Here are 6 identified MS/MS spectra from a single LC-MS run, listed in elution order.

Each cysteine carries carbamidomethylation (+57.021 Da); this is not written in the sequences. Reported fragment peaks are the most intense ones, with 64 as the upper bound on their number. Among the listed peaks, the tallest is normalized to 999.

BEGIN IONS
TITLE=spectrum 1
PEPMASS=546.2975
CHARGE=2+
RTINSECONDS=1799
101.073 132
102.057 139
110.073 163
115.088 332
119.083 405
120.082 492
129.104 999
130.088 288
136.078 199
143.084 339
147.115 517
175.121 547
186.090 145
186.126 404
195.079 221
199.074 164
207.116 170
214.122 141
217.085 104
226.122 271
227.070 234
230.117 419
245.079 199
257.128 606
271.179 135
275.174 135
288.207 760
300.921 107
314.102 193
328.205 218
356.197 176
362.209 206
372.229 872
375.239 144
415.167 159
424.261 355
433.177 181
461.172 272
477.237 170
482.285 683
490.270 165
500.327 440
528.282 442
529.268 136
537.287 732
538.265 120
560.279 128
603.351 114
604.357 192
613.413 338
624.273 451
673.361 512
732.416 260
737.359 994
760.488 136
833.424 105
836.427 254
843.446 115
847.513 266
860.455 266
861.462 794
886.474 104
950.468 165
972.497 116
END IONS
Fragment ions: 101.073 -> imm(Q), 102.057 -> a_1+, 120.082 -> imm(F), 129.104 -> y_1-H2O+, 130.088 -> y_1-NH3+, 147.115 -> y_1+, 217.085 -> a_2+, 227.070 -> b_2-H2O+, 245.079 -> b_2+, 275.174 -> y_2+, 314.102 -> b_3-H2O+, 372.229 -> y_3+, 424.261 -> y_7++, 461.172 -> b_4-H2O+, 500.327 -> y_4+, 537.287 -> prec-H2O++, 613.413 -> y_5+, 760.488 -> y_6+, 847.513 -> y_7+
Best match: EDSFIKPQK [0.99]
Modifications: none | Chemical formula: C49H78N12O16 | Observed mass: 1090.580 Da | Stretches of unproven order: E1-D2

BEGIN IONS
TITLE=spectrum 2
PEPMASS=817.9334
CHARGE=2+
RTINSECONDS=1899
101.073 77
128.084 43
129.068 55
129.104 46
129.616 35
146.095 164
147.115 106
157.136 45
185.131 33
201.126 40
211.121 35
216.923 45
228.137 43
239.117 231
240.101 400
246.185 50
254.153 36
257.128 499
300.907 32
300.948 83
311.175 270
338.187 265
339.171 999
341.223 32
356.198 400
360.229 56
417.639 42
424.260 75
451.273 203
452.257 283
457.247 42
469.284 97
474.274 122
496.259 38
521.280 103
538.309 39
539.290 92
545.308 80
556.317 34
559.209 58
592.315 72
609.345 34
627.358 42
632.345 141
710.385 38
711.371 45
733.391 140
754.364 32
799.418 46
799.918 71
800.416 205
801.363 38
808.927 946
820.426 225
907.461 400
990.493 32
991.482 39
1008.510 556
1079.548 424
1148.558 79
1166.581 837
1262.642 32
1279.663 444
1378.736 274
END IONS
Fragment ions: 101.073 -> a_1+, 129.104 -> y_1-H2O+, 147.115 -> y_1+, 201.126 -> int LS, 228.137 -> int QV, 239.117 -> b_2-H2O+, 240.101 -> b_2-NH3+, 246.185 -> y_2+, 257.128 -> b_2+, 338.187 -> b_3-H2O+, 339.171 -> b_3-NH3+, 341.223 -> int QVL, 356.198 -> b_3+, 360.229 -> y_3+, 451.273 -> b_4-H2O+, 452.257 -> b_4-NH3+, 457.247 -> y_4-NH3+, 469.284 -> b_4+, 474.274 -> y_4+, 538.309 -> b_5-H2O+, 539.290 -> b_5-NH3+, 545.308 -> y_5+, 556.317 -> b_5+, 609.345 -> b_6-H2O+, 627.358 -> b_6+, 632.345 -> y_6+, 711.371 -> b_7-NH3+, 733.391 -> y_7+, 808.927 -> prec-H2O++, 820.426 -> y_8+, 907.461 -> y_9+, 990.493 -> y_10-H2O+, 991.482 -> y_10-NH3+, 1008.510 -> y_10+, 1079.548 -> y_11+, 1166.581 -> y_12+, 1262.642 -> y_13-NH3+, 1279.663 -> y_13+, 1378.736 -> y_14+
Best match: QQVLSATSSTSANNVK [0.99]
Modifications: none | Chemical formula: C66H115N21O27 | Observed mass: 1633.852 Da | Stretches of unproven order: none

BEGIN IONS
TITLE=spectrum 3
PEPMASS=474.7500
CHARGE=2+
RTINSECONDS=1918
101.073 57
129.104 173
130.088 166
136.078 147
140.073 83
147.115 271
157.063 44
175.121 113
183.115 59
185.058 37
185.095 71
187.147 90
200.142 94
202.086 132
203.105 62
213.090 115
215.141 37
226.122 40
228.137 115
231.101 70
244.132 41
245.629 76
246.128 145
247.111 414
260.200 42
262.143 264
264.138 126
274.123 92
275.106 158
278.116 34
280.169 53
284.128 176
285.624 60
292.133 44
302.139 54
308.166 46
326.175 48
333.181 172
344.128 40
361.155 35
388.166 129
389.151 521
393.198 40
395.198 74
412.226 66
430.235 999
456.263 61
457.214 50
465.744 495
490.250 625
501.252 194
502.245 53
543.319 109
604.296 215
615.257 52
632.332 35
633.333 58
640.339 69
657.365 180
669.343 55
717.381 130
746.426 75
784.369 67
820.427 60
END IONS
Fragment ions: 101.073 -> a_1+, 129.104 -> y_1-H2O+, 130.088 -> y_1-NH3+, 136.078 -> imm(Y), 147.115 -> y_1+, 200.142 -> int NL-CO, 228.137 -> int NL, 244.132 -> y_2-H2O+, 262.143 -> y_2+, 264.138 -> a_2+, 274.123 -> b_2-H2O+, 275.106 -> b_2-NH3+, 278.116 -> int YN, 284.128 -> int PAD, 292.133 -> b_2+, 333.181 -> y_3+, 388.166 -> b_3-H2O+, 389.151 -> b_3-NH3+, 412.226 -> y_4-H2O+, 430.235 -> y_4+, 465.744 -> prec-H2O++, 501.252 -> b_4-H2O+, 543.319 -> y_5+, 640.339 -> y_6-NH3+, 657.365 -> y_6+, 669.343 -> b_6-H2O+, 784.369 -> b_7-H2O+, 820.427 -> y_7+
Best match: QYNLPADK [0.99]
Modifications: none | Chemical formula: C42H65N11O14 | Observed mass: 947.485 Da | Stretches of unproven order: none

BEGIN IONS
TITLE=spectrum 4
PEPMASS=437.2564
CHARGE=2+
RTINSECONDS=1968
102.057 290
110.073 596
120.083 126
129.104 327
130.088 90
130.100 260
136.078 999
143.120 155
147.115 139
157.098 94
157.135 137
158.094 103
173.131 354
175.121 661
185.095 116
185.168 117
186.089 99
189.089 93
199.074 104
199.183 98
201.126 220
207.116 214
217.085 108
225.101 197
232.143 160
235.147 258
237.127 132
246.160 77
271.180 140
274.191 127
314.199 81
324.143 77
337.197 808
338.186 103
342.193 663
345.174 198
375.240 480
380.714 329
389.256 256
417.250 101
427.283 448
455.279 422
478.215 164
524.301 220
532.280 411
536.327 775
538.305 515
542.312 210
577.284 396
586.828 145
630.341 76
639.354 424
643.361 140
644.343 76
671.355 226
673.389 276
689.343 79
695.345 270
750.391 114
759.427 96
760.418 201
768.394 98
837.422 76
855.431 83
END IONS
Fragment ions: 110.073 -> imm(H), 120.083 -> imm(F), 158.094 -> y_1-NH3+, 173.131 -> a_2+, 175.121 -> y_1+, 201.126 -> b_2+, 337.197 -> y_5++, 338.186 -> b_3+, 380.714 -> y_6++, 389.256 -> y_3+, 536.327 -> y_4+, 673.389 -> y_5+, 760.418 -> y_6+
Best match: LSHFLTR [0.99]
Modifications: none | Chemical formula: C40H64N12O10 | Observed mass: 872.498 Da | Stretches of unproven order: L5-T6
Probably co-isolated: RGAGISETYTVR/3 at m/z 437.24, with 274.191 -> y_2+, 342.193 -> b_4+, 375.240 -> y_3+, 455.279 -> b_5+, 538.305 -> y_4+, 542.312 -> b_6+, 639.354 -> y_5+, 671.355 -> b_7+, 768.394 -> y_6+, 855.431 -> y_7+

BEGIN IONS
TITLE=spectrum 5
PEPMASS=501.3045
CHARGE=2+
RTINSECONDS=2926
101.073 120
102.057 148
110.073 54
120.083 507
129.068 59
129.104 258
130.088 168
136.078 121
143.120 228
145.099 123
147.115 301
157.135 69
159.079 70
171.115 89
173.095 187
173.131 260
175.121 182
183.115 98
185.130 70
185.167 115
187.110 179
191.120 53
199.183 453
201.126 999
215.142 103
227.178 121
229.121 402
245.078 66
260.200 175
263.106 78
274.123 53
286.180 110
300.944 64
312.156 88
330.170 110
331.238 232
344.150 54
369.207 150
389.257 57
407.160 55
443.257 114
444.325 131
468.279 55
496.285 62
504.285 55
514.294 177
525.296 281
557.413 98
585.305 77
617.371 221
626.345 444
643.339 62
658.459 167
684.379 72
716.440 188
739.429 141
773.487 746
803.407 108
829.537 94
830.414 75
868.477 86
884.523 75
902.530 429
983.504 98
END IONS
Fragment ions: 102.057 -> imm(E), 129.104 -> y_1-H2O+, 130.088 -> y_1-NH3+, 147.115 -> y_1+, 201.126 -> a_2+, 229.121 -> b_2+, 260.200 -> y_2+, 330.170 -> int DTL, 331.238 -> y_3+, 344.150 -> b_3+, 443.257 -> y_8-NH3++, 444.325 -> y_4+, 557.413 -> y_5+, 658.459 -> y_6+, 773.487 -> y_7+, 884.523 -> y_8-H2O+, 902.530 -> y_8+
Best match: VEDTLLALK [0.99]
Modifications: none | Chemical formula: C45H80N10O15 | Observed mass: 1000.594 Da | Stretches of unproven order: none
Probably co-isolated: IIGSFDEITGVGHR/3 at m/z 500.94, with 175.121 -> y_1+, 227.178 -> b_2+, 369.207 -> y_3+, 525.296 -> y_5+, 626.345 -> y_6+, 739.429 -> y_7+, 868.477 -> y_8+, 983.504 -> y_9+

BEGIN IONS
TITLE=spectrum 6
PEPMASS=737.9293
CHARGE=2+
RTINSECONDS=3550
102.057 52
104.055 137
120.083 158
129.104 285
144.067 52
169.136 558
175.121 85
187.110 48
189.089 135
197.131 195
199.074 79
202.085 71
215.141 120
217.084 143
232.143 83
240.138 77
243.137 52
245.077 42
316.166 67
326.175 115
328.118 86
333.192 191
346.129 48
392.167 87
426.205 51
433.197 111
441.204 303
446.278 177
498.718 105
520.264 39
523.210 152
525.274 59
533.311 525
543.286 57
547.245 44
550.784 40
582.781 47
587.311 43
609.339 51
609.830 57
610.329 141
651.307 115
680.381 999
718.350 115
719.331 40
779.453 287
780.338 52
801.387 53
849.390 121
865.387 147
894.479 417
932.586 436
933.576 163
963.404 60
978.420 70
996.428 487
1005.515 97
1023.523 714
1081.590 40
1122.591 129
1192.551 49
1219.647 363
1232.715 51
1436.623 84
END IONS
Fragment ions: 102.057 -> a_1+, 120.083 -> imm(F), 175.121 -> y_1+, 215.141 -> a_2+, 243.137 -> b_2+, 426.205 -> b_4-H2O+, 525.274 -> b_5-H2O+, 543.286 -> b_5+, 609.339 -> y_5+, 1232.715 -> y_11+
Best match: EISNVPILFISSR [0.90]
Modifications: none | Chemical formula: C67H111N17O20 | Observed mass: 1473.844 Da | Stretches of unproven order: E1-I2, S3-V5, P6-L8, F9-S12

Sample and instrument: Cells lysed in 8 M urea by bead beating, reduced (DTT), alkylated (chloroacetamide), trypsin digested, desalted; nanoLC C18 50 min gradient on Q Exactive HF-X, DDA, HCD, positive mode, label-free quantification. Sample conditions: material: bacterial cells; medium: meat simulation medium; time: exponential growth phase. Proteins were proteolysed with trypsin. Peptides were fragmented with HCD and the spectra were recorded on Q Exactive HF-X.